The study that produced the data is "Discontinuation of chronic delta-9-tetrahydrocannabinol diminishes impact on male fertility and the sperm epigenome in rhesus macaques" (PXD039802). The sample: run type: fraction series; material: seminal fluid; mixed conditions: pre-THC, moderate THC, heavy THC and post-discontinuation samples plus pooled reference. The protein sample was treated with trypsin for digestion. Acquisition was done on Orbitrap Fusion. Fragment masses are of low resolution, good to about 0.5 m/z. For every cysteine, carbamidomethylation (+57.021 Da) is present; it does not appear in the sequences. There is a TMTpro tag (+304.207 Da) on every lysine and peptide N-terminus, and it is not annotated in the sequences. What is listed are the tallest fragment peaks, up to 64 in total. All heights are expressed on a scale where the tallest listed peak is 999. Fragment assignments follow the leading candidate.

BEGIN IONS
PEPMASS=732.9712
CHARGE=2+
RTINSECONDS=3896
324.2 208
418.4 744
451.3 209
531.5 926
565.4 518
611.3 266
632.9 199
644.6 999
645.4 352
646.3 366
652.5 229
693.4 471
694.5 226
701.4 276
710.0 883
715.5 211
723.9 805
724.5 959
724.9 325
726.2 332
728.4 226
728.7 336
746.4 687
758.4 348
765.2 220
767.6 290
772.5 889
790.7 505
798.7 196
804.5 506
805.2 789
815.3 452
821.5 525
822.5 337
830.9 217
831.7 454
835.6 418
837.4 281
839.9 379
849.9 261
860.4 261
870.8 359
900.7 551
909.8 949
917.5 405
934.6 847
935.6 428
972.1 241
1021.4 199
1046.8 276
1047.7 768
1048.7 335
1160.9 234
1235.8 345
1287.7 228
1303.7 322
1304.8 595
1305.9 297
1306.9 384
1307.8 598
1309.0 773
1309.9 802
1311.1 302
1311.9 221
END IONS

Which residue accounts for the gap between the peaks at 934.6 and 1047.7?
Measured gap 113.1 versus residue mass 113.1: a match to leucine or isoleucine (L/I).

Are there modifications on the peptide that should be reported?
No, there is none to report.

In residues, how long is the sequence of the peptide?
It has 7 residues.

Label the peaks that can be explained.
451.3  y1 +K
565.4  y2 +N
693.4  y3 +Q
821.5  y4 +Q
934.6  y5 +I
1047.7  y6 +L
418.4  b1 +L
531.5  b2 +L
644.6  b3 +I
772.5  b4 +Q
900.7  b5 +Q
723.9  precursor-H2O 2+
694.5  y3 M+1
822.5  y4 M+1
935.6  y5 M+1
1048.7  y6 M+1

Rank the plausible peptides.
* LLIQQNK: firm